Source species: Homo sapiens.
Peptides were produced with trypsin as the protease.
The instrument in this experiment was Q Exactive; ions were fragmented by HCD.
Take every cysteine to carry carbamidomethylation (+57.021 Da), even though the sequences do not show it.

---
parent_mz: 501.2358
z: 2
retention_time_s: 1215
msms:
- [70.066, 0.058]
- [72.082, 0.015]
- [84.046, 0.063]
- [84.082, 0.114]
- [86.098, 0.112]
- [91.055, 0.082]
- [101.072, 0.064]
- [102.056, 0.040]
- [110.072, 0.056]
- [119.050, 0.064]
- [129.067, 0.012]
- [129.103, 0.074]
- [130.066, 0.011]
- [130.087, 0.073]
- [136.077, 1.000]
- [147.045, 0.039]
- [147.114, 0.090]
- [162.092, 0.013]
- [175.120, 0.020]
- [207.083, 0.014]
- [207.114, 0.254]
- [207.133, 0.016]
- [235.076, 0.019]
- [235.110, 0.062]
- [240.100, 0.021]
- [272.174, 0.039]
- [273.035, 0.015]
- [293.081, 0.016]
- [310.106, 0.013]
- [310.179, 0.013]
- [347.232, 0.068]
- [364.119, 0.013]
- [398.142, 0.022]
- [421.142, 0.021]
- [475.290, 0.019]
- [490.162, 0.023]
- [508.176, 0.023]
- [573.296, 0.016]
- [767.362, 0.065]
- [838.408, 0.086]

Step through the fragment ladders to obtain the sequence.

The 2+ precursor at m/z 501.2358 corresponds to a neutral mass of 1000.457 Da.

From the C-terminus, the y series, with water plus one proton (19.018) as its origin:
y1 147.114: +128.096 = K
y3 347.232: +200.118 = possibly L/I + S, or T + V (order not shown)
y4 475.290: +128.058 = Q
y(n) 767.362: +292.072 = a stretch that the mass alone does not identify
y(n) 838.408: +71.046 = A
From the final y ion to the full peptide (MH+): 163.06 = Y

Reading the b ions from the N-terminus, with a proton (1.007) as the start:
b2 235.110: +234.103 = possibly A + Y, or F + S, or H + P (order not shown)
b3 398.142: +163.032 = M(+31.99)

Joining the ladders at b 398.142 and y 475.290: 129.04 = E

Putting the steps together: YAM(+31.99)EQ{200.118}K. This is not a full sequence.

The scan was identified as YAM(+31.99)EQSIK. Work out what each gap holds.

Gap 200.118 -> SI (200.116)
Calculated mass 1000.454 Da; observed 1000.457 Da.

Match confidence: very likely, 90%
Peak assignments:
84.046  imm E-H2O
84.082  imm K-NH3
86.098  imm L/I
101.072  imm Q
102.056  imm E
129.103  y1-H2O
130.087  y1-NH3
136.077  imm Y
147.114  y1
207.083  int AM(+31.99)-CO
207.114  a2
235.076  int AM(+31.99)
235.110  b2
293.081  int M(+31.99)E
347.232  y3
364.119  int AM(+31.99)E
398.142  b3
421.142  int M(+31.99)EQ
475.290  y4
508.176  int M(+31.99)EQS
767.362  y6
838.408  y7